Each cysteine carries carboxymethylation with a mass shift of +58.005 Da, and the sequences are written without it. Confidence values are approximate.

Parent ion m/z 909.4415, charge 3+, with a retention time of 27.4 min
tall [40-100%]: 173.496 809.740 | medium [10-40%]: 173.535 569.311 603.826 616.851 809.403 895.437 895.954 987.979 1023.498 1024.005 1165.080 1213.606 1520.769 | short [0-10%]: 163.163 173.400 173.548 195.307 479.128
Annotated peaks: y11^2+ (569.311) | y19^2+ (895.437) | y21^2+ +GQ (987.979) | y22^2+ +A (1023.498) | y25^2+ +P(+15.99)GI (1165.080) | y26^2+ +P (1213.606) | y22^2+ isotope (1024.005)
Peptide call: GEGGPP(+15.99)GIAGQP(+15.99)GGTGPP(+15.99)GPP(+15.99)GPQGVKGER
Certainty: 0.30
Close rivals: none of these (0.70)
Measured neutral mass: 2725.303 Da

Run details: The sample comes from Sus scrofa. Recorded for this sample: material: vocal fold; treatment: native (not decellularized). Proteins were digested with trypsin. What were the spectra measured on? Orbitrap Fusion.